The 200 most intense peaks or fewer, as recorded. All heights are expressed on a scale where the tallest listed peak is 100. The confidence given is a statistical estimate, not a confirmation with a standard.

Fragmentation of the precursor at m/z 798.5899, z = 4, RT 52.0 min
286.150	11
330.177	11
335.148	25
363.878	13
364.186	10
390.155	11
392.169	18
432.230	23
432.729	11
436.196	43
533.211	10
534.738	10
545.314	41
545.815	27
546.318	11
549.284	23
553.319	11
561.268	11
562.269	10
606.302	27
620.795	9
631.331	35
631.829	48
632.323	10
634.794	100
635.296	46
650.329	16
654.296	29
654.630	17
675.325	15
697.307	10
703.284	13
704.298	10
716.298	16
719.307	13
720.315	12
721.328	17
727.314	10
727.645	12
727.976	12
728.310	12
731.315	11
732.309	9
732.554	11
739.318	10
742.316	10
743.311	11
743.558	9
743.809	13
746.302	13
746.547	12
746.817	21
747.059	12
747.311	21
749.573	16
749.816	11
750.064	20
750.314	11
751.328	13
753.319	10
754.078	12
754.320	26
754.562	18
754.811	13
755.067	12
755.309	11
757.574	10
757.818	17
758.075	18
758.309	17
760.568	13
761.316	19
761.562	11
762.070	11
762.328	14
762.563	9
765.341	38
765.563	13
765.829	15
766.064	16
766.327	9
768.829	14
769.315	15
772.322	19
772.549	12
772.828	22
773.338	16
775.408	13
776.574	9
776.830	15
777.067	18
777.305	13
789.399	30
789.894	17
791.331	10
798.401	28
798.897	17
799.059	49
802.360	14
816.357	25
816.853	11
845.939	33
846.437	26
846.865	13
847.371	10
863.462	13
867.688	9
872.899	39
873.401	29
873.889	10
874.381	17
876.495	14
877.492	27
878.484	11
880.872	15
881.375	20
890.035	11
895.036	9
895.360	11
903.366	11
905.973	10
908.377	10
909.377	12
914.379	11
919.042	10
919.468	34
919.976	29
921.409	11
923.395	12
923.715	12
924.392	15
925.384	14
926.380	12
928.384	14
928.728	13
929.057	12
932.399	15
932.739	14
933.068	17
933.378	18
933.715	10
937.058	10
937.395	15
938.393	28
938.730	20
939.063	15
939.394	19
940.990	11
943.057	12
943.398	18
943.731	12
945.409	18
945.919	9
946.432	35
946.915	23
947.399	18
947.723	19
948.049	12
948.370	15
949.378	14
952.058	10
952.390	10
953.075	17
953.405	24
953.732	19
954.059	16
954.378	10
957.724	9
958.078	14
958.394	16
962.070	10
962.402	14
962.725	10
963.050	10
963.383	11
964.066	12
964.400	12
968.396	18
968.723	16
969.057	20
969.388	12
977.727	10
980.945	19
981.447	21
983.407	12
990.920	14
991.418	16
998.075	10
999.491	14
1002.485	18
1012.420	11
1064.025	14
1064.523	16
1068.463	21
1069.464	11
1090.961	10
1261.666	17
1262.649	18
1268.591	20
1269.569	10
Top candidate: TVYC(+57.02)NVHKHEPLVLFC(+57.02)ESC(+57.02)DTLTC(+57.02)R with an iron(III) ion in place of three protons (+52.911 Da); the site is not settled [0.90]
Measured neutral mass: 3190.330 Da
Peak identities:
- 634.794: b10²⁺
- 635.296: b10²⁺ M+1
- 436.196: y3
- 765.341: y6
- 919.468: b15²⁺
- 845.939: b14²⁺
- 789.399: b13²⁺
- 919.976: b15²⁺ M+1
- 846.437: b14²⁺ M+1
- 335.148: y2
- 953.405: b23³⁺ M+1
- 549.284: y4
- 1268.591: b10
- 953.732: b23³⁺ M+2
- 1002.485: b8
- 789.894: b13²⁺ M+1
- 953.075: b23³⁺
- 874.381: b7
- 650.329: y5
- 954.059: b23³⁺ M+3
- 999.491: b16²⁺
- 925.384: y7
- 719.307: b6-H2O
- 728.310: b17³⁺ M+3
- 727.976: b17³⁺ M+2
- 926.380: y7 M+1
- 727.645: b17³⁺ M+1
- 720.315: b6-H2O M+1
- 890.035: y21³⁺
- 1012.420: y8
- 561.268: b9-H2O²⁺
- 727.314: b17³⁺
- 632.323: y5-H2O
- 364.186: b3

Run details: Sample source (organism): Homo sapiens. Sample details: strain: HEK293T; material: cells; genotype: FLAG-KAP1 overexpression. The peptides result from digestion with trypsin. Instrument used: Q Exactive. Fragmentation used: HCD.